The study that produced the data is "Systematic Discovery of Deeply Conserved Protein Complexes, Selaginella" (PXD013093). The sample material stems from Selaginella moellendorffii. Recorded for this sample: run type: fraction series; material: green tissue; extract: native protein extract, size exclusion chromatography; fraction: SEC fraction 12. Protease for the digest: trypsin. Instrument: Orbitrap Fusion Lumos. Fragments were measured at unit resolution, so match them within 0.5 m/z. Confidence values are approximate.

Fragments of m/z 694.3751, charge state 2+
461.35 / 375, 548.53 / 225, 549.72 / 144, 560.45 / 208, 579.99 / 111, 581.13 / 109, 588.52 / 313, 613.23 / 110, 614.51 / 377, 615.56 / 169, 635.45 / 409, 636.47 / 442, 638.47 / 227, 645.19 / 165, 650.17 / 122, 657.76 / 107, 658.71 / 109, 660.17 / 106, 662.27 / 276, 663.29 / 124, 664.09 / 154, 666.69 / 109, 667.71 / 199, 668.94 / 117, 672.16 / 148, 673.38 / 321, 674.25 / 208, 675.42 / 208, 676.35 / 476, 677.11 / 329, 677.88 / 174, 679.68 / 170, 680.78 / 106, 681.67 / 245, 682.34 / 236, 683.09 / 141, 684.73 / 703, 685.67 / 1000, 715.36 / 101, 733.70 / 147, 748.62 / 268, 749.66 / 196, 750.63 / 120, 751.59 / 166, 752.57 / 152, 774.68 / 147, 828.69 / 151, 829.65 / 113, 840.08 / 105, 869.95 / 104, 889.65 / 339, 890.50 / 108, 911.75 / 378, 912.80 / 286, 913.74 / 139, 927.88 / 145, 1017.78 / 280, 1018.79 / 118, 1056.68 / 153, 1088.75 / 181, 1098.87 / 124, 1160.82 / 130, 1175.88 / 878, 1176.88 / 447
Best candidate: VISAQDTLVENAK (prob. 99%)
Elemental formula: C59H102N16O22 | Precursor mass error: +0.1 ppm | Cleavages seen: 10 of 12 | Order taken from the database: N11-K13
Explained peaks: 461.35 = y4, 560.45 = y5, 673.38 = y6, 774.68 = y7, 889.65 = y8, 1017.78 = y9, 1088.75 = y10, 1175.88 = y11, 588.52 = y11^2, 645.19 = y12^2, 614.51 = b6, 828.69 = b8, 1056.68 = b10, 685.67 = parent-18^2, 615.56 = b6 13C, 890.50 = y8 13C, 1018.79 = y9 13C, 1176.88 = y11 13C